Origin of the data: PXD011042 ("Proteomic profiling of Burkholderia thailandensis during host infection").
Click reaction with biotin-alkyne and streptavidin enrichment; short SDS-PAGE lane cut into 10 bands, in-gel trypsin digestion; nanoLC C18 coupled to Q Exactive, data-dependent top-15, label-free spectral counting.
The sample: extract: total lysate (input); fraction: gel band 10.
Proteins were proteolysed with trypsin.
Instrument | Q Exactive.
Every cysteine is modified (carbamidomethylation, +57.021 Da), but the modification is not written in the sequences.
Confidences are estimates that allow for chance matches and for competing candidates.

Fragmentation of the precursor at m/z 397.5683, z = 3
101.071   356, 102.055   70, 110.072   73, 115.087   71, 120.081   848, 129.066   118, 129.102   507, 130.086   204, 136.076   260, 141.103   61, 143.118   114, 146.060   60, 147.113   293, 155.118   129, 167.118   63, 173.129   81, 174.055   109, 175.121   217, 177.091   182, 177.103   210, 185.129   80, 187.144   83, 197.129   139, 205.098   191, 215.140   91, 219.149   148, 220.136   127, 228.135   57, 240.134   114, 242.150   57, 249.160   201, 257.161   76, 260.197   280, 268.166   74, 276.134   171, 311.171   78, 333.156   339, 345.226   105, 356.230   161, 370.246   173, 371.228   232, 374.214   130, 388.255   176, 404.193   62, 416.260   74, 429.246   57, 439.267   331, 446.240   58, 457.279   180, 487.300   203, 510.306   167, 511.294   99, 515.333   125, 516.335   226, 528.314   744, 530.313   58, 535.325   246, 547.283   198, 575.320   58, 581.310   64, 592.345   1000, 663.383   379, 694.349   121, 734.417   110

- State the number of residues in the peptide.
  Its length is 11 residues.

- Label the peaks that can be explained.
  imm. Q at 101.071; b2-H2O(2+) at 120.081; internal AG at 129.066; y1-H2O at 129.102; y1-NH3 at 130.086; y1 at 147.113; internal GF-CO at 177.103; internal GF at 205.098; b4-H2O(2+) at 220.136; internal QV at 228.135; b2-NH3 at 240.134; internal QL at 242.150; b2 at 257.161; y2 at 260.197; y4(2+) at 268.166; internal FQ at 276.134; internal GFQ at 333.156; b3 at 356.230; y3-H2O at 370.246; y3-NH3 at 371.228; y3 at 388.255; internal AGFQ at 404.193; b4-H2O at 439.267; internal GFQL at 446.240; b4 at 457.279; b5-H2O at 510.306; b5 at 528.314; y4 at 535.325; y5-NH3 at 575.320; y5 at 592.345; y6 at 663.383; y7 at 734.417

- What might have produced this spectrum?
  KQVTAAGFQLK
Chance of being right: 99%
Alternatives: none close

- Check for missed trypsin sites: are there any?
  1, on the C-terminal side of K1.

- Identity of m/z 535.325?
  That's y4 at m/z 535.325, in other words the last 4 residues (FQLK), charge 1+.

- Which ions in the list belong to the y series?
  y1, y2, y3, y4, y5, y6 and y7.